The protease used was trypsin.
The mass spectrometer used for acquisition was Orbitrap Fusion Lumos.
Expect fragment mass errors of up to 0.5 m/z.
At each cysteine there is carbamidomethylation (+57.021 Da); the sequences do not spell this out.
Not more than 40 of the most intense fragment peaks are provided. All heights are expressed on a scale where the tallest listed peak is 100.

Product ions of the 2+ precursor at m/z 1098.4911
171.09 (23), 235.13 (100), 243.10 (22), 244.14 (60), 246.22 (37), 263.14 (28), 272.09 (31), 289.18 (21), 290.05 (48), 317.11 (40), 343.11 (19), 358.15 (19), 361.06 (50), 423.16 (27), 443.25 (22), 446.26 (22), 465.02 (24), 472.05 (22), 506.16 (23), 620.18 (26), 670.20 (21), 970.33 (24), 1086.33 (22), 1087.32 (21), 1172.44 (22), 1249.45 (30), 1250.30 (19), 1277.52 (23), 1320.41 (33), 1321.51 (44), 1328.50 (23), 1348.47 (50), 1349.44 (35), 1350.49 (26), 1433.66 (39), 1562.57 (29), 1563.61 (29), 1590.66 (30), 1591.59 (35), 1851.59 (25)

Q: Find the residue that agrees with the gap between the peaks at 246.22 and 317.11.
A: Spacing 70.89 -> alanine (A), residue mass 71.04.

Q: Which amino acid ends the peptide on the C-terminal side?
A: Lysine, K.

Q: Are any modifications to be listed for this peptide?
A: No modification to report.

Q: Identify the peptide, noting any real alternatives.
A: YVSDSFRDCFALECEAVK (confidence 99%)

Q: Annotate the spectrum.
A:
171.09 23 ?
235.13 100 a2
243.10 22 ?
244.14 60 ?
246.22 37 y2
263.14 28 b2
272.09 31 ?
289.18 21 ?
290.05 48 ?
317.11 40 y3
343.11 19 ?
358.15 19 ?
361.06 50 ?
423.16 27 ?
443.25 22 ?
446.26 22 y4
465.02 24 b4
472.05 22 ?
506.16 23 ?
620.18 26 ?
670.20 21 ?
970.33 24 b8
1086.33 22 ?
1087.32 21 ?
1172.44 22 ?
1249.45 30 a10
1250.30 19 ?
1277.52 23 b10
1320.41 33 ?
1321.51 44 ?
1328.50 23 ?
1348.47 50 b11
1349.44 35 b11 M+1
1350.49 26 ?
1433.66 39 ?
1562.57 29 a13
1563.61 29 ?
1590.66 30 b13
1591.59 35 b13 M+1
1851.59 25 ?